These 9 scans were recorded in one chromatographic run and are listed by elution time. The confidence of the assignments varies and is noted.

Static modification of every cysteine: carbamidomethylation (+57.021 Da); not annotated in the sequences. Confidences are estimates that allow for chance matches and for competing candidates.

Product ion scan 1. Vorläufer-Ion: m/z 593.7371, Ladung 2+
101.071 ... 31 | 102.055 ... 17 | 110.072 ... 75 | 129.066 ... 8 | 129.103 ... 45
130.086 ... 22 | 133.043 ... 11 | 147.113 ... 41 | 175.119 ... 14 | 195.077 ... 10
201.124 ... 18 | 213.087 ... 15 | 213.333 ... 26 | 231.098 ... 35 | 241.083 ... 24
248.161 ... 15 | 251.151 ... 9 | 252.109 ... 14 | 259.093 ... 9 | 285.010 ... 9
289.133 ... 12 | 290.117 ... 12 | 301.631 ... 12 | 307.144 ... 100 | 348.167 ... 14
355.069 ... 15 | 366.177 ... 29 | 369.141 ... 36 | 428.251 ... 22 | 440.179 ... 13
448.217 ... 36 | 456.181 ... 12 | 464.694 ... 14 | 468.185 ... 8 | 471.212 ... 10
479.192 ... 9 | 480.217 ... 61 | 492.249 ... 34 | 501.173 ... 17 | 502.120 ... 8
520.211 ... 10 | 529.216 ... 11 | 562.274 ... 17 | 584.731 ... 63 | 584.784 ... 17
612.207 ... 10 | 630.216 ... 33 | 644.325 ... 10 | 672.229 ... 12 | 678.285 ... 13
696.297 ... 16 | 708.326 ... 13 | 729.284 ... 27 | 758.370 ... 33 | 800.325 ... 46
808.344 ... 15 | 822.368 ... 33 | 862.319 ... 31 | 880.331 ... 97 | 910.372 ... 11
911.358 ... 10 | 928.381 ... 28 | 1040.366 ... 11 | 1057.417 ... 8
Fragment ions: -
Best candidate: unassigned
Part of the spectrum fits: DLHNSEPM[Oxidation]TK (2+, m/z 594.27): y1 147.113, y2 248.161, b3 366.177, b4 480.217, y4 492.249, b6 696.297, y6 708.326, y7 822.368

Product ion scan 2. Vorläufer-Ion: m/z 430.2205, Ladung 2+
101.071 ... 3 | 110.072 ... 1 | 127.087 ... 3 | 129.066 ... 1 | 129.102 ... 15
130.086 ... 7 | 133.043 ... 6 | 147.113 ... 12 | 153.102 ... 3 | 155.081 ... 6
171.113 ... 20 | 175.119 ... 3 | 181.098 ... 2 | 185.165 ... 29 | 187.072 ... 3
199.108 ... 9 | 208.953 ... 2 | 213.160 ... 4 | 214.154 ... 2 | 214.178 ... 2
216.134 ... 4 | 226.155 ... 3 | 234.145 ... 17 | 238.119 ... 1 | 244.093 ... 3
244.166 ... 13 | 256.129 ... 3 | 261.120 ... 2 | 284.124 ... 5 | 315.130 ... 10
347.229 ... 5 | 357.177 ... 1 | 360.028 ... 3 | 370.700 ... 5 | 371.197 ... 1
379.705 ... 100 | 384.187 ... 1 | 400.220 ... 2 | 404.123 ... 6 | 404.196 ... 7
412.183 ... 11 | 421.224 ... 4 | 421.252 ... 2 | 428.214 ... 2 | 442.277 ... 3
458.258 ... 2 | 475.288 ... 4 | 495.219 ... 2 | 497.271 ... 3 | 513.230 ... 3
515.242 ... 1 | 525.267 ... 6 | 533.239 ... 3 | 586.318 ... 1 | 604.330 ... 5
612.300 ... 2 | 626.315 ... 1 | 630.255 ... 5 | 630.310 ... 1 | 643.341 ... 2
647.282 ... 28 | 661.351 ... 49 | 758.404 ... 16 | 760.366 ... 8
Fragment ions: {"y1 +K": 147.113, "y2 +P": 244.166, "y3 +C": 404.196, "y4 +E": 533.239, "y5 +N": 647.282, "y6 +I": 760.366, "b2 +VI": 213.160, "y1-H2O": 129.102, "y1-NH3": 130.086, "y2-H2O": 226.155, "y5-NH3": 630.255, "a2": 185.165, "internal-INE": 357.177, "internal-NEC": 404.123, "C(cam) immonium": 133.043}
Best candidate: VINECPK
Posterior probability: 0.98
Also possible: none found
Mods: only the fixed ones
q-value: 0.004
Further peaks fit a co-eluting peptide: TPGEQISK (2+, m/z 430.23): b2 199.108, y2 234.145, b3 256.129, y3 347.229, y4 475.288, b5 513.230, y5 604.330, b6 626.315, y6 661.351, y7 758.404

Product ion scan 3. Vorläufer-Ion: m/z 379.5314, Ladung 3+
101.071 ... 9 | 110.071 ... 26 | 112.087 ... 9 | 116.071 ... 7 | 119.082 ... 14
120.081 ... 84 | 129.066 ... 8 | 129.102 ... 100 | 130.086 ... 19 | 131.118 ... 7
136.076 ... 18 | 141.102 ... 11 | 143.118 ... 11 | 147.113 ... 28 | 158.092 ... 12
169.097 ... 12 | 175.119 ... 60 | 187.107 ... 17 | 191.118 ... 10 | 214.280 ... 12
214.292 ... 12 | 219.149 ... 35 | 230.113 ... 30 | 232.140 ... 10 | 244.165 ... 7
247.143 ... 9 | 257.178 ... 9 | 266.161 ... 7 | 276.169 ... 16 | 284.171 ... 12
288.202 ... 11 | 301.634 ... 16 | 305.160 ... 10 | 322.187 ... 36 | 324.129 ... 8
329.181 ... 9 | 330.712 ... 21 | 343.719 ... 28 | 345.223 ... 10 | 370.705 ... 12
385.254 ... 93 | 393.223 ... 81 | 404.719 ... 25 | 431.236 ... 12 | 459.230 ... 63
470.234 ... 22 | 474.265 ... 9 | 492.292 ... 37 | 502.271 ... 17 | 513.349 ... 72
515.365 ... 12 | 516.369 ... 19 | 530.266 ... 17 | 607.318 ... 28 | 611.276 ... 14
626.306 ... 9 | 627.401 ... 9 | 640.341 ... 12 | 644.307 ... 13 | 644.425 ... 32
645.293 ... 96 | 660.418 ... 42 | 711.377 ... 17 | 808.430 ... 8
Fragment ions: {"y1 +R": 175.119, "y2 +F": 322.187, "y3 +A": 393.223, "y4 +V": 492.292, "y5 +D": 607.318, "b5": 459.230, "b6 +A": 530.266, "b7 +D": 645.293, "y1-NH3": 158.092, "y2-NH3": 305.160, "a5": 431.236, "a6": 502.271, "internal-TGA": 230.113, "R-NH3 immonium": 112.087, "F immonium": 120.081}
Best candidate: RSGTGADVAFR
Posterior probability: 0.95
Also possible: none found
Mods: none
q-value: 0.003

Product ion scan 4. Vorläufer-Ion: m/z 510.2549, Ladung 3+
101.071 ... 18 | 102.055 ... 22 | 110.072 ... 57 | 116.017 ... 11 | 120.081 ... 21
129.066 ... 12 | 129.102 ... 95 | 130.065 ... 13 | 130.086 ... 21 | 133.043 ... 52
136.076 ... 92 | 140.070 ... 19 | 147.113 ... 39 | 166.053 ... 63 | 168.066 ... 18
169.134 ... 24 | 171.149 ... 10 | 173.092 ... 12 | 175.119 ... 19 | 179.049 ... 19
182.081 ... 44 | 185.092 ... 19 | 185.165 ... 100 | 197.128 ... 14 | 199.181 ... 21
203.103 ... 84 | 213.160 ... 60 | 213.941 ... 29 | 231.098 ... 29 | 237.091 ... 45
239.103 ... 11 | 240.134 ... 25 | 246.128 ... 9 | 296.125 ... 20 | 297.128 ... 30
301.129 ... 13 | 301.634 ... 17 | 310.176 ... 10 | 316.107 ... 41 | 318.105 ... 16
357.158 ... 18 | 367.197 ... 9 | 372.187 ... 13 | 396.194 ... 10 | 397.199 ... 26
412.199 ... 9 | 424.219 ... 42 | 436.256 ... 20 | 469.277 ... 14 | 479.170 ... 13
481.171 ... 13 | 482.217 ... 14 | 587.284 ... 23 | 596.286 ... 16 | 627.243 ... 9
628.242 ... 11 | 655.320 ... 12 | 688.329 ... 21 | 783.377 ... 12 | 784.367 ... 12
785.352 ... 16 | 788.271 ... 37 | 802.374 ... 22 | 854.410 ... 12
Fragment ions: {"y1 +K": 147.113, "y2 +Y": 310.176, "y3 +G": 367.197, "y4 +G": 424.219, "y5 +Y": 587.284, "y6 +T": 688.329, "y7 +N": 802.374, "y1-H2O": 129.102, "y1-NH3": 130.086, "y7-H2O": 784.367, "y7-NH3": 785.352, "b2-H2O": 240.134, "b4-H2O": 436.256, "b5-H2O": 596.286, "a1": 102.055, "internal-PVC": 357.158, "C(cam) immonium": 133.043, "Y immonium": 136.076}
Best candidate: EKPVCINTYGGYK
Posterior probability: 0.99
Also possible: none found
Mods: only the fixed ones
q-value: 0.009

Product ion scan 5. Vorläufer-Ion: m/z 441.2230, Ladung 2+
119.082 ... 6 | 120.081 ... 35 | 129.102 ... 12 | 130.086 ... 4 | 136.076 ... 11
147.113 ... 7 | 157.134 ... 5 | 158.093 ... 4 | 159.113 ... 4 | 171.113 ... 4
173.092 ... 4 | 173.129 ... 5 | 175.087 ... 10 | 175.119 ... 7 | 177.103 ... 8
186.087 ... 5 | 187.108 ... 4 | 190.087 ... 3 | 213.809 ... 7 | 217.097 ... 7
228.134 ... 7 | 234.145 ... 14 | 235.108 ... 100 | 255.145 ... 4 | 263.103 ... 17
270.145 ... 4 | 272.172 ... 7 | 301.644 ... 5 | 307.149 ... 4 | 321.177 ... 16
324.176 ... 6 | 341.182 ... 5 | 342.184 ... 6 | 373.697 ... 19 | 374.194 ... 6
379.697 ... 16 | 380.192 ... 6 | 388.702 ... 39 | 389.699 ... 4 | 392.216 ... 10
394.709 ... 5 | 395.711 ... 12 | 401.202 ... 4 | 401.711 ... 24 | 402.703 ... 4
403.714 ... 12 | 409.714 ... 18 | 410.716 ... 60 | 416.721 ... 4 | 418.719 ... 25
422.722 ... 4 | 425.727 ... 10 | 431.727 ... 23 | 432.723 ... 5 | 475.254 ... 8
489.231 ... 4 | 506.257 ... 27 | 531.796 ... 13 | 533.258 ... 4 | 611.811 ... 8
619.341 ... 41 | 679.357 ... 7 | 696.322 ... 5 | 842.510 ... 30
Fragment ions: {"y1 +K": 147.113, "y2 +S": 234.145, "y3 +S": 321.177, "y4 +A": 392.216, "y5 +N": 506.257, "y6 +L": 619.341, "b2 +DF": 263.103, "y1-H2O": 129.102, "y1-NH3": 130.086, "y5-NH3": 489.231, "a2": 235.108, "F immonium": 120.081}
Best candidate: DFLNASSK
Posterior probability: 0.95
Also possible: none found
Mods: none
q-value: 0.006

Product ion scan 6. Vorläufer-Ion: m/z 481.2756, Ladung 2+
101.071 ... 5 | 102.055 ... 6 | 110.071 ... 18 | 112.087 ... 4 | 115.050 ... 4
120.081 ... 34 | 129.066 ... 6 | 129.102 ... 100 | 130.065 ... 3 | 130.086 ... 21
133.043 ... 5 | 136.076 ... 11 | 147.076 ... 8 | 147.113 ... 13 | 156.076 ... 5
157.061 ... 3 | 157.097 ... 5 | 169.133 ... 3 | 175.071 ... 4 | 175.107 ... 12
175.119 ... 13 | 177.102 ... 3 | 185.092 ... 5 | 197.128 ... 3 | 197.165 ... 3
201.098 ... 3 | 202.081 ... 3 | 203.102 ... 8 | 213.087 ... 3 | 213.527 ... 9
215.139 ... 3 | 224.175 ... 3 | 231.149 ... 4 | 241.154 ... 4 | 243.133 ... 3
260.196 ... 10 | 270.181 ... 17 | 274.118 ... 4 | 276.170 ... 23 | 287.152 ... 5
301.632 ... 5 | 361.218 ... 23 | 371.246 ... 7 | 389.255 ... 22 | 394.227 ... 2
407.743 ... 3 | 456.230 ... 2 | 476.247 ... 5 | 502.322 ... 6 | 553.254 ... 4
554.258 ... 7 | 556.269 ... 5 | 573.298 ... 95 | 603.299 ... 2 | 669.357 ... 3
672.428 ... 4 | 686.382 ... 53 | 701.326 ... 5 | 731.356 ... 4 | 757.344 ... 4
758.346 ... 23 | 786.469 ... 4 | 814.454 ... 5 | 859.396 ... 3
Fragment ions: {"y1 +R": 175.119, "y3 +VS": 361.218, "y4 +D": 476.247, "y5 +P": 573.298, "y5++": 287.152, "y6 +L": 686.382, "y7++ +K": 407.743, "b2 +FK": 276.170, "b3 +L": 389.255, "y5-NH3": 556.269, "y6-NH3": 669.357, "b3-H2O": 371.246, "internal-PD-CO": 185.092, "internal-PD": 213.087, "R-NH3 immonium": 112.087, "F immonium": 120.081}
Best candidate: FKLPDVSR
Posterior probability: 0.95
Also possible: none found
Mods: none
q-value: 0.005

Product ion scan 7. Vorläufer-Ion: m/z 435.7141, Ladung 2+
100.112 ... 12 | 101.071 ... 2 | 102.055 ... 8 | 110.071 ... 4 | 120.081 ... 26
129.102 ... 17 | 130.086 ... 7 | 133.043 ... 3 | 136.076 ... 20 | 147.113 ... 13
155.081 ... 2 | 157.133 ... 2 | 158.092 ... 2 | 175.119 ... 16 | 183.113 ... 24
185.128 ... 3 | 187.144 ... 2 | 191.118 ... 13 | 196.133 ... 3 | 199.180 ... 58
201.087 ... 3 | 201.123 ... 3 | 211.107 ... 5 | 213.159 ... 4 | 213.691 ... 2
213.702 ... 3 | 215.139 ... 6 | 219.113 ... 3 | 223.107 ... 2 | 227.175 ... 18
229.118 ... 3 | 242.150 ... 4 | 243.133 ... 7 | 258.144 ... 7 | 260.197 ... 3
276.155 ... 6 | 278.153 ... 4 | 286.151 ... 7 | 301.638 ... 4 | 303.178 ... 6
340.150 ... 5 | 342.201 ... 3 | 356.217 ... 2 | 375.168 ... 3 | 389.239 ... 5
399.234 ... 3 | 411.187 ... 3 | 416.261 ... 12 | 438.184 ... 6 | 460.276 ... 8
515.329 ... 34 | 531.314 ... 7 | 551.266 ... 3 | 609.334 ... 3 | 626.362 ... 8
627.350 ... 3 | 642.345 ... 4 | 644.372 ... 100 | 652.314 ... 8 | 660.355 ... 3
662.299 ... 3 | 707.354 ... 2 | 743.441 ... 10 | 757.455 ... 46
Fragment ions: {"y1 +K": 147.113, "y2 +M": 278.153, "y3 +C": 438.184, "y4 +L": 551.266, "y5 +T": 652.314, "b2 +AF": 219.113, "y1-H2O": 129.102, "y1-NH3": 130.086, "a2": 191.118, "F immonium": 120.081, "C(cam) immonium": 133.043}
Best candidate: AFTLCMK
Posterior probability: 0.80
Also possible: none found

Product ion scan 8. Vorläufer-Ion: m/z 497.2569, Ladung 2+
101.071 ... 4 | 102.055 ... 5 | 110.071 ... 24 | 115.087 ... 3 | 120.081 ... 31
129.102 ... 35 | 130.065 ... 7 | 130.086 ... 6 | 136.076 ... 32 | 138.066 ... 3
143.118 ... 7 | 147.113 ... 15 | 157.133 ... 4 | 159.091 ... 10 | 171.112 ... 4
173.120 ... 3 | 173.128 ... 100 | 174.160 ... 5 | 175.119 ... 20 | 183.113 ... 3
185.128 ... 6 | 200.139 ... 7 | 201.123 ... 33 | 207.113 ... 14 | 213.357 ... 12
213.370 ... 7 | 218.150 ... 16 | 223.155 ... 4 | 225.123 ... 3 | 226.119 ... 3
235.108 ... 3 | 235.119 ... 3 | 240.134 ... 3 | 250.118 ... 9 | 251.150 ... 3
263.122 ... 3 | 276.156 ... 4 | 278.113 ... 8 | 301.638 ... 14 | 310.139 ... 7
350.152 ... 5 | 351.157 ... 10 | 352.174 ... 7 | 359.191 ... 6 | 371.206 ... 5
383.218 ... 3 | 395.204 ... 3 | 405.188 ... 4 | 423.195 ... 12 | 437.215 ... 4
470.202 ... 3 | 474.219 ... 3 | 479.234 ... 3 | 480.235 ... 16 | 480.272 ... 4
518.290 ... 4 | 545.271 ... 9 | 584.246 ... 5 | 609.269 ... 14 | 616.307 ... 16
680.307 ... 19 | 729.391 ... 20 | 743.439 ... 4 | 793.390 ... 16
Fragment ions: {"y1 +K": 147.113, "y2 +E": 276.156, "y3 +M[Oxidation]": 423.195, "y4 +W": 609.269, "y5 +A": 680.307, "y6 +I": 793.390, "b2 +SI": 201.123, "y1-H2O": 129.102, "y1-NH3": 130.086, "y3-CH4SO": 359.191, "y4-CH4SO": 545.271, "y5-CH4SO": 616.307, "y6-CH4SO": 729.391, "b2-H2O": 183.113, "a2": 173.128, "internal-IAW": 371.206, "E immonium": 102.055, "W immonium": 159.091}
Best candidate: SIIAWM[Oxidation]EK
Posterior probability: 0.95
Also possible: none found
Mods: oxidation on M6
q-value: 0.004

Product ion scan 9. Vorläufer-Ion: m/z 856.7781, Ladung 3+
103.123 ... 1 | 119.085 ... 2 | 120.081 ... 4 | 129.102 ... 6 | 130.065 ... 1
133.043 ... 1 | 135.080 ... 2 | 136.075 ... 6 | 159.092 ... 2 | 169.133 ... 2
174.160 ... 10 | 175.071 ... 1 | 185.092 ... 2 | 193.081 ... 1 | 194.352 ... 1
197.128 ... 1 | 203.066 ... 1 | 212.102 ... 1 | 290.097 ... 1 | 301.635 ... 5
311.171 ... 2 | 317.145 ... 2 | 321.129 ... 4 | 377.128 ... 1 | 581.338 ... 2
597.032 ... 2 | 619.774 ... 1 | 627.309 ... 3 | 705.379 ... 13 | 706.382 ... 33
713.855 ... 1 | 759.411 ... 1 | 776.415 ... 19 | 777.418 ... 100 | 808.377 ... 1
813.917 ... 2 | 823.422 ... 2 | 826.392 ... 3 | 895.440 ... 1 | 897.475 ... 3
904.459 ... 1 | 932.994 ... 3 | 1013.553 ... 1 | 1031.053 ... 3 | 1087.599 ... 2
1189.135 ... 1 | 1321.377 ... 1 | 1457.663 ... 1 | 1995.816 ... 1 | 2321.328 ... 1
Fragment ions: -
Best candidate: unidentified

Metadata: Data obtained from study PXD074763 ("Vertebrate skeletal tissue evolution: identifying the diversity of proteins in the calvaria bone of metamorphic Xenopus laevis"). Sample species: Xenopus laevis. The study characterises the protein composition of calvaria (frontoparietal) bone from metamorphic Xenopus laevis tadpoles, to compare variation between sister proteins produced by gene duplication. Bone matrix proteins were extracted sequentially with guanidine (E1) and then EDTA (E2) and analysed by shotgun proteomics. Stage NF60 calvaria cleaned with collagenase/trypsin and dried, chondroitinase-treated, then extracted sequentially with 4 M guanidine (E1) and 0.5 M EDTA (E2). SP3 cleanup and trypsin digestion, reversed-phase nanoLC on UltiMate 3000 with Q Exactive HF-X, HCD. Sample conditions: material: calvaria bone (frontoparietal); time: stage NF60 (metamorphic tadpole). The sample was digested using trypsin. Tandem mass spectra were obtained on Q Exactive HF-X by means of HCD fragmentation.